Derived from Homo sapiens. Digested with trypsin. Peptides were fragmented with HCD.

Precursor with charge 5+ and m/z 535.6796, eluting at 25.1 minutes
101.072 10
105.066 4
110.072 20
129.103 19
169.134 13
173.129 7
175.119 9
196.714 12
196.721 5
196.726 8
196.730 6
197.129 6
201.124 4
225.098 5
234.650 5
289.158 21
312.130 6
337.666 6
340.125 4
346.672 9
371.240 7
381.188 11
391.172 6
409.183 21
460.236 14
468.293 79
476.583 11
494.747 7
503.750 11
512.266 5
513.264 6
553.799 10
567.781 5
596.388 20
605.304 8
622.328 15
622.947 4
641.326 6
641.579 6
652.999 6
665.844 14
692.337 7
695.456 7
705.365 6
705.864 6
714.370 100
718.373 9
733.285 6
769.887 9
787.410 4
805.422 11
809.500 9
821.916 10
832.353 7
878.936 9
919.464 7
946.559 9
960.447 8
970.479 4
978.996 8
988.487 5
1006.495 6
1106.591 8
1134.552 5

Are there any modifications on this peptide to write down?
Yes, it has carbamidomethylation on C16.

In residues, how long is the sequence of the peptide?
Number of residues: 24.

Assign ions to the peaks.
y(12)++ (714.370), y(4) (468.293), int PSSH (409.183), y(5) (596.388), immonium H (110.072), y(10)++ (622.328), y(11)++ (665.844), int PV-CO (169.134), b(8) (805.422), y(12)+++ (476.583), y(14)++ (821.916), y(9)++ (553.799), immonium Q (101.072), y(13)-NH3++ (769.887), y(8) (946.559), y(1) (175.119), y(19)+++ (718.373), y(15)++ (878.936), y(7) (809.500), y(9) (1106.591), y(17)++ (978.996), int PSSHPV (605.304), y(6) (695.456), int SL-CO (173.129), y(3) (371.240), int SSH (312.130), y(12)-NH3++ (705.864), y(12)-H2O++ (705.365), int PSHC[+57.0215]HN (733.285), y(17)+++ (652.999), int PV (197.129), y(4)++ (234.650), int SH (225.098), b(8)-H2O (787.410), y(17)-NH3++ (970.479), int SL (201.124)

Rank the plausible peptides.
IPSSHPVSLNSQPSHC[+57.0215]HNVKPPVR
Chance of being right: 99%

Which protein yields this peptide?
E3 ubiquitin-protein ligase CBL-B (CBLB, Q13191), residues 711 to 734.